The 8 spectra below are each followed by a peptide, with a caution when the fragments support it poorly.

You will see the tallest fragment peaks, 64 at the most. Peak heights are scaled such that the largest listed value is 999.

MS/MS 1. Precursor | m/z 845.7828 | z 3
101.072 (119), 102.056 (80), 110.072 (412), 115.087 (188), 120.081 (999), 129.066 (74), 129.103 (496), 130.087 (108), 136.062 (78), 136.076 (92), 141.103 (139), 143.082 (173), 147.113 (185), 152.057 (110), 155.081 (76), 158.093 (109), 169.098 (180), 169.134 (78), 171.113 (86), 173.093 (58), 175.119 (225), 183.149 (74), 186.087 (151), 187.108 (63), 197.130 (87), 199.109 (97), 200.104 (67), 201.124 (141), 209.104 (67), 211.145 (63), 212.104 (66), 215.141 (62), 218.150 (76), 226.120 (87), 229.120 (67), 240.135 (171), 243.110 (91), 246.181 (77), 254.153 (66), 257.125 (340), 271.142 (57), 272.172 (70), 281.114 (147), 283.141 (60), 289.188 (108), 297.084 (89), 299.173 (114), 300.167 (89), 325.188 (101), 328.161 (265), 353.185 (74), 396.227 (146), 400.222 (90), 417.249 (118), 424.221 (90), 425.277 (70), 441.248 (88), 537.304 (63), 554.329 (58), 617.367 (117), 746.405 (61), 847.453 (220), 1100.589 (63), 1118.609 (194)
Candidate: unassigned
Measured neutral mass: 2534.327 Da

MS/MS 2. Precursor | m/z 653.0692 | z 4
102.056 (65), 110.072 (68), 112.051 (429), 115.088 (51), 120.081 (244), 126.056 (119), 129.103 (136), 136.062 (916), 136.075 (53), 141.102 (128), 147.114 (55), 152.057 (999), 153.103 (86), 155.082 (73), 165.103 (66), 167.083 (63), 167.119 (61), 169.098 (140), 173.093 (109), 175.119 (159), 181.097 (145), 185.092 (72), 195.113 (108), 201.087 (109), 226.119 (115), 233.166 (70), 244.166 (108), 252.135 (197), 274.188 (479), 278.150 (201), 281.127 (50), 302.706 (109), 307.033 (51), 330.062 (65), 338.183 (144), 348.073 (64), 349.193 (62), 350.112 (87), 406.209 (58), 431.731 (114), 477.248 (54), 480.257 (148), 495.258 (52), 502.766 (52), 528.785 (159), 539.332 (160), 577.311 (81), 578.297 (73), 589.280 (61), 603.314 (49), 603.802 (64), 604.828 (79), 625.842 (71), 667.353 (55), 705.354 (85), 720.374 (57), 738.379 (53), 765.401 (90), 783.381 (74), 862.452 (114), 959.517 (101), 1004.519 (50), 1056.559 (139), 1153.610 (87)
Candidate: EAAPAGPTATAAPAT[Phospho]PPPPPPAHADVR selected as M+1, probability 85%
Elemental formula: C112H175N32O38P; Measured neutral mass: 2608.248 Da (M+1 peak); Residues whose order the peaks leave open: E1-A2, A3-T15, P21-A24
Marked peaks:
102.056 65 a1
110.072 68 imm. H
112.051 429 ?
115.088 51 ?
120.081 244 ?
126.056 119 ?
129.103 136 ?
136.062 916 ?
136.075 53 ?
141.102 128 ?
147.114 55 ?
152.057 999 ?
153.103 86 ?
155.082 73 ?
165.103 66 ?
167.083 63 ?
167.119 61 ?
169.098 140 ?
173.093 109 a2
175.119 159 y1
181.097 145 ?
185.092 72 ?
195.113 108 y3++
201.087 109 b2
226.119 115 PAG internal
233.166 70 ?
244.166 108 ?
252.135 197 ?
274.188 479 y2
278.150 201 ?
281.127 50 ?
302.706 109 ?
307.033 51 ?
330.062 65 ?
338.183 144 ?
348.073 64 ?
349.193 62 ?
350.112 87 PAT[Phospho] internal
406.209 58 ?
431.731 114 y8++
477.248 54 ?
480.257 148 y9++
495.258 52 PAGPTA internal
502.766 52 ?
528.785 159 y10++
539.332 160 ?
577.311 81 y11++
578.297 73 ?
589.280 61 ?
603.314 49 ?
603.802 64 ?
604.828 79 ?
625.842 71 y12++
667.353 55 y13-H3PO4++
705.354 85 ?
720.374 57 ?
738.379 53 ?
765.401 90 y7
783.381 74 ?
862.452 114 y8
959.517 101 ?
1004.519 50 ?
1056.559 139 y10
1153.610 87 y11

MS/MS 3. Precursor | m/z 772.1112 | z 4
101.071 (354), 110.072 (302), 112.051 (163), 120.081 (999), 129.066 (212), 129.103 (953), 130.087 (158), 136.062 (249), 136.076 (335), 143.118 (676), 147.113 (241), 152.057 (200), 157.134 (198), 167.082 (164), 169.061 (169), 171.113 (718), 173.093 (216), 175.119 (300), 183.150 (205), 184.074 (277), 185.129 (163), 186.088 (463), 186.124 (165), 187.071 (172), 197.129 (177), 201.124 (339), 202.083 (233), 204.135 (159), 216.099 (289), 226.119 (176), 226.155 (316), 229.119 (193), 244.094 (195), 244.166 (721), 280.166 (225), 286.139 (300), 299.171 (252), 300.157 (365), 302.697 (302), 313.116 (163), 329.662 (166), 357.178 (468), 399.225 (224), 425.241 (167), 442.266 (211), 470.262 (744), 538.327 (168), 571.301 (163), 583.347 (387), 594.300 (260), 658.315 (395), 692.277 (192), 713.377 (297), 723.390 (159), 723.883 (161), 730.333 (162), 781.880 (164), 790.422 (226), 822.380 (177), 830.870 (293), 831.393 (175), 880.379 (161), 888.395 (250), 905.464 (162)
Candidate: LGLDAILGQSSTAVSNTDGKTS[Phospho]PVGSHS[Phospho]PK selected as M+1, probability 45% / LGLDAILGQSSTAVSNTDGKTS[Phospho]PVGS[Phospho]HSPK selected as M+1, probability 15% / LGLDAILGQSSTAVSNTDGKT[Phospho]SPVGSHS[Phospho]PK selected as M+1, probability 10% / LGLDAILGQSSTAVSNT[Phospho]DGKTSPVGSHS[Phospho]PK selected as M+1, probability 10%
Same sequence; the site is what is uncertain.
Measured neutral mass: 3084.416 Da (M+1 peak)
Marked peaks for the first candidate:
101.071 354 imm. Q
110.072 302 imm. H
112.051 163 ?
120.081 999 ?
129.066 212 ?
129.103 953 y1-H2O
130.087 158 y1-NH3
136.062 249 ?
136.076 335 ?
143.118 676 a2
147.113 241 y1
152.057 200 ?
157.134 198 ?
167.082 164 ?
169.061 169 ?
171.113 718 b2
173.093 216 ?
175.119 300 ?
183.150 205 ?
184.074 277 ?
185.129 163 ?
186.088 463 ?
186.124 165 ?
187.071 172 ?
197.129 177 ?
201.124 339 ?
202.083 233 ?
204.135 159 ?
216.099 289 ?
226.119 176 ?
226.155 316 y2-H2O
229.119 193 ?
244.094 195 ?
244.166 721 y2
280.166 225 ?
286.139 300 GLD internal
299.171 252 LGQ internal
300.157 365 LDA internal
302.697 302 ?
313.116 163 ?
329.662 166 ?
357.178 468 GLDA internal
399.225 224 b4
425.241 167 ?
442.266 211 a5
470.262 744 b5
538.327 168 ?
571.301 163 ?
583.347 387 b6
594.300 260 y6-H3PO4
658.315 395 ?
692.277 192 y6
713.377 297 ?
723.390 159 ?
723.883 161 ?
730.333 162 y14-H3PO4++
781.880 164 ?
790.422 226 y8-H3PO4
822.380 177 ?
830.870 293 y16-H3PO4++
831.393 175 ?
880.379 161 ?
888.395 250 y8
905.464 162 ?

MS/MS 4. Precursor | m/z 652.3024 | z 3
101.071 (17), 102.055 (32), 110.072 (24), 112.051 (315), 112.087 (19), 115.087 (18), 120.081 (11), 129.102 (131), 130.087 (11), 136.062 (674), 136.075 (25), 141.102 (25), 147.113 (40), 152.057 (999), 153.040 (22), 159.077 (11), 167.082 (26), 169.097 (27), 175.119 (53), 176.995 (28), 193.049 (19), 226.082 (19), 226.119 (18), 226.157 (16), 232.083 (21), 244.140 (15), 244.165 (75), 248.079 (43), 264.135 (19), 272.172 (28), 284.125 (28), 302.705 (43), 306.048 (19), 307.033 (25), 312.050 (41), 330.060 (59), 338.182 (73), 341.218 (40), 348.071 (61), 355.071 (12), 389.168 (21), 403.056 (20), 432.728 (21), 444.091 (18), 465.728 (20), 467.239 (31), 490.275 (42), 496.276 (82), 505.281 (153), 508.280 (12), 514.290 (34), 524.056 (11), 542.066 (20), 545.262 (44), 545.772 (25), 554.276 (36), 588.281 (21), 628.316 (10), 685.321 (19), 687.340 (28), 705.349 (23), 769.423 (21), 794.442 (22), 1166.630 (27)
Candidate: QRTDSVMS[Phospho]AENADKPPK selected as M+1, probability 70% / QRT[Phospho]DSVMSAENADKPPK selected as M+1, probability 5%
Same sequence; the site is what is uncertain.
Measured neutral mass: 1953.885 Da (M+1 peak)
Marked peaks for the first candidate:
101.071 17 a1
102.055 32 imm. E
110.072 24 ?
112.051 315 ?
112.087 19 imm. R-NH3
115.087 18 ?
120.081 11 ?
129.102 131 y1-H2O
130.087 11 y1-NH3
136.062 674 ?
136.075 25 ?
141.102 25 ?
147.113 40 y1
152.057 999 ?
153.040 22 ?
159.077 11 ?
167.082 26 ?
169.097 27 ?
175.119 53 ?
176.995 28 ?
193.049 19 ?
226.082 19 ?
226.119 18 ?
226.157 16 y2-H2O
232.083 21 ?
244.140 15 ?
244.165 75 y2
248.079 43 ?
264.135 19 ?
272.172 28 ?
284.125 28 ?
302.705 43 ?
306.048 19 ?
307.033 25 ?
312.050 41 ?
330.060 59 ?
338.182 73 ?
341.218 40 y3
348.071 61 ?
355.071 12 ?
389.168 21 ?
403.056 20 ?
432.728 21 ?
444.091 18 ?
465.728 20 ?
467.239 31 ?
490.275 42 ?
496.276 82 ?
505.281 153 ?
508.280 12 ?
514.290 34 ?
524.056 11 ?
542.066 20 ?
545.262 44 ?
545.772 25 ?
554.276 36 ?
588.281 21 b5
628.316 10 ?
685.321 19 ?
687.340 28 b6
705.349 23 ?
769.423 21 y7
794.442 22 ?
1166.630 27 ?

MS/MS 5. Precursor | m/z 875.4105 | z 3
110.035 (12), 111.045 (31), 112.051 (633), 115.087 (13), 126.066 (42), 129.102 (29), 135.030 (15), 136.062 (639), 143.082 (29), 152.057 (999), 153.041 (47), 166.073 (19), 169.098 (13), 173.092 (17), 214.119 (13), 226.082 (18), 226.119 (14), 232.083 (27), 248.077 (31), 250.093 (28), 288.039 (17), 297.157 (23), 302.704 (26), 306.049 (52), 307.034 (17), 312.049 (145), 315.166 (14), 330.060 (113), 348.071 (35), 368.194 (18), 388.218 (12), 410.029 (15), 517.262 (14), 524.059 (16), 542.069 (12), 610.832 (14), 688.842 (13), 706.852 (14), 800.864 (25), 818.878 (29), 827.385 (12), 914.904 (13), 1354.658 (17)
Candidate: AAATAATASPTEKPST[Phospho]PKTEDEGPSK selected as M+1, probability 30% / AAATAATASPTEKPSTPKT[Phospho]EDEGPSK selected as M+1, probability 10% / AAATAATASPTEKPS[Phospho]TPKTEDEGPSK selected as M+1, probability 10% / AAATAATAS[Phospho]PTEKPSTPKTEDEGPSK selected as M+1, probability 5%
Same sequence; the site is what is uncertain.
Measured neutral mass: 2623.210 Da (M+1 peak)
Marked peaks for the first candidate:
110.035 12 ?
111.045 31 ?
112.051 633 ?
115.087 13 a2
126.066 42 ?
129.102 29 y1-H2O
135.030 15 ?
136.062 639 ?
143.082 29 b2
152.057 999 ?
153.041 47 ?
166.073 19 ?
169.098 13 ?
173.092 17 ?
214.119 13 b3
226.082 18 ?
226.119 14 ?
232.083 27 ?
248.077 31 ?
250.093 28 ?
288.039 17 ?
297.157 23 b4-H2O
302.704 26 ?
306.049 52 ?
307.034 17 ?
312.049 145 ?
315.166 14 b4
330.060 113 ?
348.071 35 ?
368.194 18 b5-H2O
388.218 12 y4
410.029 15 ?
517.262 14 y5
524.059 16 ?
542.069 12 ?
610.832 14 ?
688.842 13 ?
706.852 14 ?
800.864 25 ?
818.878 29 ?
827.385 12 ?
914.904 13 ?
1354.658 17 y13-H3PO4

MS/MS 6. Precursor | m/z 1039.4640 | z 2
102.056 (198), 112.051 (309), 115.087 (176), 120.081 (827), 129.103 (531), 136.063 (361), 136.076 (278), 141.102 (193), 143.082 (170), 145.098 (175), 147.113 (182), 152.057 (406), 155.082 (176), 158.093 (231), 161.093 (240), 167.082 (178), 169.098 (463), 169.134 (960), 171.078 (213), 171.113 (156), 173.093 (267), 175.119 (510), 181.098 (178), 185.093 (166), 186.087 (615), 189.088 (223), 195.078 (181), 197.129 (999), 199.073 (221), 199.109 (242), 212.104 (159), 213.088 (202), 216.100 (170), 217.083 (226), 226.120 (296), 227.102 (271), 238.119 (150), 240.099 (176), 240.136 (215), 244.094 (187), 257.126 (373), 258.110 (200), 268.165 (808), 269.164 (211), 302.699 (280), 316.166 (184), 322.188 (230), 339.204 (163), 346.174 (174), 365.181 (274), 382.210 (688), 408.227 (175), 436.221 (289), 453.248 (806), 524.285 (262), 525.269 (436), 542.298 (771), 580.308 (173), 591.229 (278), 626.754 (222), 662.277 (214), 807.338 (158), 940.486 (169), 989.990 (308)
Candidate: KAS[Phospho]PDVEMADGAAAAAPVANAA, probability 90%
Elemental formula: C83H137N24O34PS; Measured neutral mass: 2076.913 Da; Residues whose order the peaks leave open: K1-E7, M8-G11, P17-V18, A19-N20
Marked peaks:
102.056 198 imm. E
112.051 309 ?
115.087 176 ?
120.081 827 ?
129.103 531 ?
136.063 361 ?
136.076 278 ?
141.102 193 ?
143.082 170 y2-H2O
145.098 175 ?
147.113 182 ?
152.057 406 ?
155.082 176 ?
158.093 231 ?
161.093 240 y2
167.082 178 ?
169.098 463 ?
169.134 960 ?
171.078 213 ?
171.113 156 ?
173.093 267 ?
175.119 510 ?
181.098 178 ?
185.093 166 ?
186.087 615 ?
189.088 223 ?
195.078 181 ?
197.129 999 ?
199.073 221 ?
199.109 242 ?
212.104 159 ?
213.088 202 ?
216.100 170 ?
217.083 226 ?
226.120 296 ?
227.102 271 ?
238.119 150 ?
240.099 176 ?
240.136 215 ?
244.094 187 ?
257.126 373 y3-H2O
258.110 200 y3-NH3
268.165 808 ?
269.164 211 b3-H3PO4
302.699 280 ?
316.166 184 ?
322.188 230 ?
339.204 163 ?
346.174 174 y4
365.181 274 ?
382.210 688 ?
408.227 175 ?
436.221 289 ?
453.248 806 ?
524.285 262 ?
525.269 436 y6-NH3
542.298 771 y6
580.308 173 b6-H3PO4
591.229 278 b11++
626.754 222 b12++
662.277 214 b13++
807.338 158 b7
940.486 169 ?
989.990 308 ?

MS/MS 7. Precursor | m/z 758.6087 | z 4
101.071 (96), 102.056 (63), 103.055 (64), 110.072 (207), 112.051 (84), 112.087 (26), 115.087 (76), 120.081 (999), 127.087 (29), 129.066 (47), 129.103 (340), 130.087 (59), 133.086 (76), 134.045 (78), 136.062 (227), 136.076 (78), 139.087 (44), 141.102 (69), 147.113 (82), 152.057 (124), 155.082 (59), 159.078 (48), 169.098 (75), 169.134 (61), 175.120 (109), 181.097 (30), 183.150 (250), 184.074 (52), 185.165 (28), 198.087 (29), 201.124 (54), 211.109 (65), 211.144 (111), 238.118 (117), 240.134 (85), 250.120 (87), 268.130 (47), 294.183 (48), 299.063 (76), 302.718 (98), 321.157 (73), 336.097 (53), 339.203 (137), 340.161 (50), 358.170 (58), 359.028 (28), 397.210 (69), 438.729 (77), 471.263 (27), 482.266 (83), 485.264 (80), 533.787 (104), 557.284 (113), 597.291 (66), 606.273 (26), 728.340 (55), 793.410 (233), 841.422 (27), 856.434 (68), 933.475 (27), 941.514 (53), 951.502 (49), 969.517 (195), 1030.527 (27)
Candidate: KLGHSEFGLPIQSAAPST[Phospho]PGT[Phospho]PVDSTFK selected as M+2, probability 80% / KLGHSEFGLPIQSAAPS[Phospho]TPGT[Phospho]PVDSTFK selected as M+2, probability 5%
Same sequence; the site is what is uncertain.
Measured neutral mass: 3030.406 Da (M+2 peak)
Marked peaks for the first candidate:
101.071 96 imm. Q
102.056 63 imm. E
103.055 64 ?
110.072 207 imm. H
112.051 84 ?
112.087 26 ?
115.087 76 ?
120.081 999 imm. F
127.087 29 PG-CO internal
129.066 47 ?
129.103 340 y1-H2O
130.087 59 y1-NH3
133.086 76 ?
134.045 78 ?
136.062 227 ?
136.076 78 ?
139.087 44 ?
141.102 69 b3-H2O++
147.113 82 y1
152.057 124 ?
155.082 59 PG internal
159.078 48 SA internal
169.098 75 AP internal
169.134 61 ?
175.120 109 ?
181.097 30 ?
183.150 250 LP-CO internal
184.074 52 ?
185.165 28 ?
198.087 29 ?
201.124 54 ?
211.109 65 ?
211.144 111 LP internal
238.118 117 ?
240.134 85 AAP internal
250.120 87 ?
268.130 47 ?
294.183 48 y2
299.063 76 ?
302.718 98 ?
321.157 73 ?
336.097 53 T[Phospho]PG internal
339.203 137 PIQ internal
340.161 50 ?
358.170 58 ?
359.028 28 ?
397.210 69 y7++
438.729 77 y8-H3PO4++
471.263 27 ?
482.266 83 y4
485.264 80 b9++
533.787 104 b10++
557.284 113 ?
597.291 66 y5
606.273 26 y11-H3PO4++
728.340 55 ?
793.410 233 y7
841.422 27 ?
856.434 68 b8
933.475 27 y9-H3PO4
941.514 53 ?
951.502 49 b9-H2O
969.517 195 b9
1030.527 27 y10-H3PO4

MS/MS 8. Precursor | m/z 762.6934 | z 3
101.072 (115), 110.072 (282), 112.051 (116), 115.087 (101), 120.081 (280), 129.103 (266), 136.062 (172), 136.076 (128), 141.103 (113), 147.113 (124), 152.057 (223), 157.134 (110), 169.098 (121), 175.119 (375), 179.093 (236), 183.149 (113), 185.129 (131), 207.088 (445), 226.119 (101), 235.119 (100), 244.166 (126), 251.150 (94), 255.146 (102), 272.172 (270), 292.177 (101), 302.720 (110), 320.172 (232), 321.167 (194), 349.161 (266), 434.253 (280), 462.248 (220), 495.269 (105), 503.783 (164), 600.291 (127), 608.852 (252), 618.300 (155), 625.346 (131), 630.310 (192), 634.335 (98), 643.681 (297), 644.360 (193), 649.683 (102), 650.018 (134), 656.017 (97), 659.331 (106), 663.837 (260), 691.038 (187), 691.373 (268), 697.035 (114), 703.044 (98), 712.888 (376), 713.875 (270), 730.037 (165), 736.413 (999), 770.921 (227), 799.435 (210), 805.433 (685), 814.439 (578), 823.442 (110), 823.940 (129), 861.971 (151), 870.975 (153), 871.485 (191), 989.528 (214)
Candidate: AAS[Phospho]HLSS[Phospho]PSAPLPQRPQQPR selected as M+1, probability 98%
Elemental formula: C91H151N31O34P2; Measured neutral mass: 2285.058 Da (M+1 peak); Residues whose order the peaks leave open: A1-S7, P8-S9, P11-L12, P13-R15, P16-Q18
Marked peaks:
101.072 115 imm. Q
110.072 282 imm. H
112.051 116 ?
115.087 101 a2
120.081 280 ?
129.103 266 ?
136.062 172 ?
136.076 128 ?
141.103 113 ?
147.113 124 ?
152.057 223 ?
157.134 110 ?
169.098 121 ?
175.119 375 y1
179.093 236 ?
183.149 113 ?
185.129 131 ?
207.088 445 ?
226.119 101 ?
235.119 100 ?
244.166 126 ?
251.150 94 ?
255.146 102 y2-NH3
272.172 270 y2
292.177 101 ?
302.720 110 ?
320.172 232 ?
321.167 194 ?
349.161 266 b4-H3PO4
434.253 280 ?
462.248 220 b5-H3PO4
495.269 105 y8-NH3++
503.783 164 y8++
600.291 127 ?
608.852 252 y10++
618.300 155 ?
625.346 131 y5
630.310 192 ?
634.335 98 ?
643.681 297 ?
644.360 193 y11++
649.683 102 ?
650.018 134 ?
656.017 97 ?
659.331 106 ?
663.837 260 ?
691.038 187 ?
691.373 268 ?
697.035 114 ?
703.044 98 ?
712.888 376 ?
713.875 270 ?
730.037 165 ?
736.413 999 y13++
770.921 227 y14-H3PO4++
799.435 210 ?
805.433 685 ?
814.439 578 y15-H3PO4++
823.442 110 ?
823.940 129 ?
861.971 151 ?
870.975 153 y16-H3PO4++
871.485 191 ?
989.528 214 y8-NH3

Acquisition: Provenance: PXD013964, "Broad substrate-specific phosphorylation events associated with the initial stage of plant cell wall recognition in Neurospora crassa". The sample originates from Neurospora crassa. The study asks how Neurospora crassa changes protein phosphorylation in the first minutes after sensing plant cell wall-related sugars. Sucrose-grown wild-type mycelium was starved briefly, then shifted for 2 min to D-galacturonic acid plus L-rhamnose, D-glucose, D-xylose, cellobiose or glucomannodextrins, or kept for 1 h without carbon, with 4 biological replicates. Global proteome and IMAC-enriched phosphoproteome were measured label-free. Digestion of the proteins employed trypsin. Instrument used: Q Exactive.